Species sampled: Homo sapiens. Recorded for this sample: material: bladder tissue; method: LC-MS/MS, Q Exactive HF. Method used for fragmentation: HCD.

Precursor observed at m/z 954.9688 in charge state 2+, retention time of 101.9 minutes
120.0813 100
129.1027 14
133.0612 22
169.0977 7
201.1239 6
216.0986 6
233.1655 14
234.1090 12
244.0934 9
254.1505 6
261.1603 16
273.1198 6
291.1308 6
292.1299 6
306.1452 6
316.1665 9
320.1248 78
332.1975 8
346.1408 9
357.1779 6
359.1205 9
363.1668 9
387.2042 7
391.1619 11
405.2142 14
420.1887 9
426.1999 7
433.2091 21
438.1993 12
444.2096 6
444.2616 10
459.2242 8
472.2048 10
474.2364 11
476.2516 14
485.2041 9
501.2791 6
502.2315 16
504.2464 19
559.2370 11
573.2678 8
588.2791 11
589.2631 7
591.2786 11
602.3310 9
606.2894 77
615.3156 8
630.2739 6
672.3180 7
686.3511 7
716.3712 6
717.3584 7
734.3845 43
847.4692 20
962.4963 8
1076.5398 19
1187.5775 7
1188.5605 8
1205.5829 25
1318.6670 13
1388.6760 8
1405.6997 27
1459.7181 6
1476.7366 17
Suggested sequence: GDFLASLENDIKPAFGTN (secure, 99%)
Formula: C85H129N21O29 | Share of listed intensity explained: 85% | Bonds covered: 14 of 17 | Taxon: Homo sapiens | Order not fixed by the main ion series: G1-F3, P13-A14
Explained peaks:
120.0813 100 imm(F)
129.1027 14 ?
133.0612 22 y1+
169.0977 7 int. PA
201.1239 6 int. SL
216.0986 6 y2-H2O+
233.1655 14 int. FL-CO
234.1090 12 y2+
244.0934 9 int. EN
254.1505 6 ?
261.1603 16 int. FL
273.1198 6 y3-H2O+
291.1308 6 y3+
292.1299 6 a3+
306.1452 6 int. FGT
316.1665 9 int. PAF
320.1248 78 b3+
332.1975 8 int. FLA
346.1408 9 ?
357.1779 6 int. LEN
359.1205 9 int. END
363.1668 9 ?
387.2042 7 ?
391.1619 11 ?
405.2142 14 a4+
420.1887 9 y4-H2O+
426.1999 7 ?
433.2091 21 b4+
438.1993 12 y4+
444.2096 6 int. SLEN
444.2616 10 int. KPAF
459.2242 8 ?
472.2048 10 int. LEND
474.2364 11 int. PAFGT
476.2516 14 a5+
485.2041 9 ?
501.2791 6 ?
502.2315 16 ?
504.2464 19 b5+
559.2370 11 ?
573.2678 8 b6-H2O+
588.2791 11 y6-H2O+
589.2631 7 y6-NH3+
591.2786 11 b6+
602.3310 9 ?
606.2894 77 y6+
615.3156 8 ?
630.2739 6 ?
672.3180 7 ?
686.3511 7 b7-H2O+
716.3712 6 y7-H2O+
717.3584 7 y7-NH3+
734.3845 43 y7+
847.4692 20 y8+
962.4963 8 y9+
1076.5398 19 y10+
1187.5775 7 y11-H2O+
1188.5605 8 y11-NH3+
1205.5829 25 y11+
1318.6670 13 y12+
1388.6760 8 y13-NH3+
1405.6997 27 y13+
1459.7181 6 y14-NH3+
1476.7366 17 y14+